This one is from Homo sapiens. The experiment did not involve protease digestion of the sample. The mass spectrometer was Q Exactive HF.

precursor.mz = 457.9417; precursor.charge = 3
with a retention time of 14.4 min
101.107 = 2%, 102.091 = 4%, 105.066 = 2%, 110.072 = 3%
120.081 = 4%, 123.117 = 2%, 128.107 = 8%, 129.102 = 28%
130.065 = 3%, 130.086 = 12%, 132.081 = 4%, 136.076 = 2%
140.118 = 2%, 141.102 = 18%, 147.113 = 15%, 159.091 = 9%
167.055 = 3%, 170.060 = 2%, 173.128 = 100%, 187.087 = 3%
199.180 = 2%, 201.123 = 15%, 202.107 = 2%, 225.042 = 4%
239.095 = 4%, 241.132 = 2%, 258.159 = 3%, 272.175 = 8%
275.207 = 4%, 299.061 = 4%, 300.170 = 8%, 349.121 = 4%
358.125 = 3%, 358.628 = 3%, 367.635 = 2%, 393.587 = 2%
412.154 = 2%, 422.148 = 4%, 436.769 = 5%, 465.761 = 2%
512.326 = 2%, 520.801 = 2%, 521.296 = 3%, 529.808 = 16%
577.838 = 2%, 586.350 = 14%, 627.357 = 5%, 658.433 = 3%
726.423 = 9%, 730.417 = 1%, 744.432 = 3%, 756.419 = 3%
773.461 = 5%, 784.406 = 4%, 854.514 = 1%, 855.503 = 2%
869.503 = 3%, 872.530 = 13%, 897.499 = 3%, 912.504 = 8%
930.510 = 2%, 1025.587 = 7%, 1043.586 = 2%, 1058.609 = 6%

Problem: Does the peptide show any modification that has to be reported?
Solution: No reportable modification.

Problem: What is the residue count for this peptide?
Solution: Peptide length = 11 residues.

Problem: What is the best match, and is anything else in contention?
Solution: SIIWVDRNLKK [99%]

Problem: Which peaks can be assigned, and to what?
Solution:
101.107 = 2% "immonium K", 102.091 = 4% "n/a", 105.066 = 2% "n/a", 110.072 = 3% "n/a"
120.081 = 4% "n/a", 123.117 = 2% "n/a", 128.107 = 8% "n/a", 129.102 = 28% "y1-H2O"
130.065 = 3% "n/a", 130.086 = 12% "y1-NH3", 132.081 = 4% "n/a", 136.076 = 2% "n/a"
140.118 = 2% "n/a", 141.102 = 18% "n/a", 147.113 = 15% "y1", 159.091 = 9% "immonium W"
167.055 = 3% "n/a", 170.060 = 2% "n/a", 173.128 = 100% "a2", 187.087 = 3% "n/a"
199.180 = 2% "n/a", 201.123 = 15% "b2", 202.107 = 2% "n/a", 225.042 = 4% "n/a"
239.095 = 4% "n/a", 241.132 = 2% "n/a", 258.159 = 3% "n/a", 272.175 = 8% "int. IW-CO"
275.207 = 4% "y2", 299.061 = 4% "n/a", 300.170 = 8% "int. IW", 349.121 = 4% "n/a"
358.125 = 3% "n/a", 358.628 = 3% "n/a", 367.635 = 2% "n/a", 393.587 = 2% "n/a"
412.154 = 2% "n/a", 422.148 = 4% "n/a", 436.769 = 5% "y7++", 465.761 = 2% "n/a"
512.326 = 2% "int. IIWV", 520.801 = 2% "y8-H2O++", 521.296 = 3% "y8-NH3++", 529.808 = 16% "y8++"
577.838 = 2% "y9-NH3++", 586.350 = 14% "y9++", 627.357 = 5% "n/a", 658.433 = 3% "y5"
726.423 = 9% "n/a", 730.417 = 1% "n/a", 744.432 = 3% "n/a", 756.419 = 3% "n/a"
773.461 = 5% "y6", 784.406 = 4% "n/a", 854.514 = 1% "y7-H2O", 855.503 = 2% "y7-NH3"
869.503 = 3% "n/a", 872.530 = 13% "y7", 897.499 = 3% "n/a", 912.504 = 8% "n/a"
930.510 = 2% "n/a", 1025.587 = 7% "n/a", 1043.586 = 2% "n/a", 1058.609 = 6% "y8"

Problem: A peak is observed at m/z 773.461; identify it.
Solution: The signal at m/z 773.461 corresponds to y6, namely the last 6 residues (DRNLKK), charge 1+.

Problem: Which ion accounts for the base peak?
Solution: m/z 173.128 is due to a2, that is, the first 2 residues (SI), charge 1+, minus CO.

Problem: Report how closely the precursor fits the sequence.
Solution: A theoretical m/z of 457.9417 puts the error at -0.1 ppm.